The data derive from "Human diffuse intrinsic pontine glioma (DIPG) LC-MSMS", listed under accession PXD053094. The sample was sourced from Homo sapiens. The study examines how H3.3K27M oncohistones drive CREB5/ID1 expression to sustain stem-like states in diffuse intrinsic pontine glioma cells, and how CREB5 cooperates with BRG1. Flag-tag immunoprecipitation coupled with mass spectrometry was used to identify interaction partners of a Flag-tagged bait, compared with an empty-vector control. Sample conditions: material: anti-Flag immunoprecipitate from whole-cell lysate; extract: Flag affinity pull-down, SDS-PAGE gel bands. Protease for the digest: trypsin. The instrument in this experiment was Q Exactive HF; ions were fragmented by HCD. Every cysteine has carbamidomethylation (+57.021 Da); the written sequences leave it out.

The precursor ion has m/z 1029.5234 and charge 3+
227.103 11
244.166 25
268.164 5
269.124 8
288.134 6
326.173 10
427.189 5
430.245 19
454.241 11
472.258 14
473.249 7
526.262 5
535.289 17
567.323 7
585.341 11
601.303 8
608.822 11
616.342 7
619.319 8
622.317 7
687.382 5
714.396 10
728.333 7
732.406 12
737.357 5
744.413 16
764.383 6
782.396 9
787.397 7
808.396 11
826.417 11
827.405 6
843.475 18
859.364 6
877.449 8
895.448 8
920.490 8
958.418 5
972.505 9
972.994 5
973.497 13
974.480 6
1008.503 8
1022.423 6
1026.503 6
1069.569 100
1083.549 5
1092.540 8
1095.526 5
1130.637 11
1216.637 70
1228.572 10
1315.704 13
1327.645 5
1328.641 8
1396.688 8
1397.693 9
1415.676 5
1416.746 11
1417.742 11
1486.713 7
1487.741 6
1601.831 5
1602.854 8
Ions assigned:
m/z 244.17: y2
m/z 430.25: y3
m/z 616.34: y5
m/z 687.38: y6
m/z 843.48: y8
m/z 1069.57: y10
m/z 535.29: y10²⁺
m/z 1216.64: y11
m/z 608.82: y11²⁺
m/z 1315.70: y12
m/z 1416.75: y13
m/z 1601.83: y16
m/z 472.26: b4
m/z 585.34: b5
m/z 732.41: b6
m/z 1026.50: b8
m/z 1228.57: b10
m/z 1327.65: b11
m/z 268.16: b3-H2O
m/z 454.24: b4-H2O
m/z 714.40: b6-H2O
m/z 1008.50: b8-H2O
m/z 1095.53: b9-H2O
m/z 227.10: int PE
m/z 288.13: int TW
m/z 326.17: int PEV
m/z 1328.64: b11 M+1
m/z 1417.74: y13 M+1
Rank 1: IATWLFYMSDVSAGGATVFPEVGASVWPK
Match probability: 0.99
PTMs: none
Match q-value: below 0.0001
From protein: Prolyl 4-hydroxylase subunit alpha-1 (P4HA1, P13674)
Location: 450-478
Species: Homo sapiens